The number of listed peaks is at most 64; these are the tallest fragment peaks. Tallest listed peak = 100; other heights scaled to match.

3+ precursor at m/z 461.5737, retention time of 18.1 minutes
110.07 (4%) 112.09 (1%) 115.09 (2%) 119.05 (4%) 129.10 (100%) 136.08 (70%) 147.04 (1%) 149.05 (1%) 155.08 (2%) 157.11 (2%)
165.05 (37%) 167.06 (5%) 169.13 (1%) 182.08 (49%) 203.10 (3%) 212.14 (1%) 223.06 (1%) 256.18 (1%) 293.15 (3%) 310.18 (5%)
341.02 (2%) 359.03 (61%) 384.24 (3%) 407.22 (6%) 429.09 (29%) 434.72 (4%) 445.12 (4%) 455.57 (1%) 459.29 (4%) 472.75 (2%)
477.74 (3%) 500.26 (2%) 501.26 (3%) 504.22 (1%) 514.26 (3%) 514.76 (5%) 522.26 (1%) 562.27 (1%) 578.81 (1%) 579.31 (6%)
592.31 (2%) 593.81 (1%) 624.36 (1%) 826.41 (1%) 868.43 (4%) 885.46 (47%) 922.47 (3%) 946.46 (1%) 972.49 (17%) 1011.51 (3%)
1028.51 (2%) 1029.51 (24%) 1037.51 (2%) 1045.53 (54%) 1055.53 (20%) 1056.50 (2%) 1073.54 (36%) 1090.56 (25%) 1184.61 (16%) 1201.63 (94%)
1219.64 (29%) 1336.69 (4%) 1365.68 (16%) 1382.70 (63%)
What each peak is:
b10: 1201.63
immonium Y: 136.08
precursor: 1382.70
y1: 182.08
b7: 885.46
b9: 1073.54
b9-H2O: 1055.53
b8: 972.49
b10-NH3: 1184.61
y2: 310.18
b7-NH3: 868.43
b7-NH3 2+: 434.72
b3: 384.24
y2-NH3: 293.15
b8-H2O 2+: 477.74
b9-NH3: 1056.50
b10-H2O 2+: 592.31
b2: 256.18
b5-NH3: 624.36
immonium R-NH3: 112.09
precursor-H2O 3+: 455.57
Proposed sequence: RVQTREDSTKY (near certain)
Elemental formula: C57H95N19O21
Bond coverage: 6 of 10
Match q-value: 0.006
Species: Homo sapiens
Measured neutral mass: 1381.699 Da
Residues the ladder does not order: R1-V2, T4-D7

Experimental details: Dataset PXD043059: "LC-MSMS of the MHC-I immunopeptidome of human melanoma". The specimen is from Homo sapiens. Recorded for this sample: extract: MHC class I immunoprecipitated peptides. Note that the peptides were measured with no protease digestion. MS/MS acquired on orbitrap.